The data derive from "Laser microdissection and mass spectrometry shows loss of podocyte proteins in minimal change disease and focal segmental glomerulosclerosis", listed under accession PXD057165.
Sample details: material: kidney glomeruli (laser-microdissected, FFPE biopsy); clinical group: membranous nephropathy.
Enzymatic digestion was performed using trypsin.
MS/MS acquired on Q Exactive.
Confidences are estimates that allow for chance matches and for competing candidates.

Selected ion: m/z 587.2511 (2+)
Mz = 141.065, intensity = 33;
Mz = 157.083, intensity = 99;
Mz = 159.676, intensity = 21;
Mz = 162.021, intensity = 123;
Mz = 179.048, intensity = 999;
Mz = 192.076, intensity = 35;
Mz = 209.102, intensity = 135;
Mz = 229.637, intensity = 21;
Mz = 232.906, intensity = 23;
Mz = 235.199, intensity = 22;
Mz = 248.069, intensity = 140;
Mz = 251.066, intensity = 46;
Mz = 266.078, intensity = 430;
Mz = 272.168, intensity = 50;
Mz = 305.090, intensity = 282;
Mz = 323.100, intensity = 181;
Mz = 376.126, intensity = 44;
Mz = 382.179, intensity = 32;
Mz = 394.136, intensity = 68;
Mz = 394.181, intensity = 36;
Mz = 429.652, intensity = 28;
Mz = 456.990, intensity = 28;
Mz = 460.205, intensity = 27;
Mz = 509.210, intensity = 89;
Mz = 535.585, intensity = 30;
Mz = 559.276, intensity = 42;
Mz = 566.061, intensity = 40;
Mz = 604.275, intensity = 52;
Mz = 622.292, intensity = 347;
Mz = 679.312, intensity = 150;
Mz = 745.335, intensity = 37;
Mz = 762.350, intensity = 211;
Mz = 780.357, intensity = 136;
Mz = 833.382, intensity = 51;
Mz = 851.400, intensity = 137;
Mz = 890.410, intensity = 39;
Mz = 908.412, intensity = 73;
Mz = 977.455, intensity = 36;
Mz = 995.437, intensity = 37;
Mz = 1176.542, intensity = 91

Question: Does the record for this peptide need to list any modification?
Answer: Yes, list carbamidomethylation on C12.

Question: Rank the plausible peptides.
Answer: AHGQDLGTAGSC[Carbamidomethyl]
Confidence: 0.99

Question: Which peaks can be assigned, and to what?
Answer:
179.048	y1
209.102	b2
248.069	y2-18
266.078	y2
305.090	y3-18
323.100	y3
376.126	y4-18
394.136	y4
394.181	b4
509.210	b5
604.275	b6-18
622.292	b6
679.312	b7
762.350	b8-18
780.357	b8
833.382	b9-18
851.400	b9
890.410	b10-18
908.412	b10
995.437	b11

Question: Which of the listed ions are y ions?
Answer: y1, y2, y3 and y4.

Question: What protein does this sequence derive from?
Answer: Collagen alpha-1(IV) chain (COL4A1, P02462), residues 1482 to 1493; it is shared, with other genes numbering 1.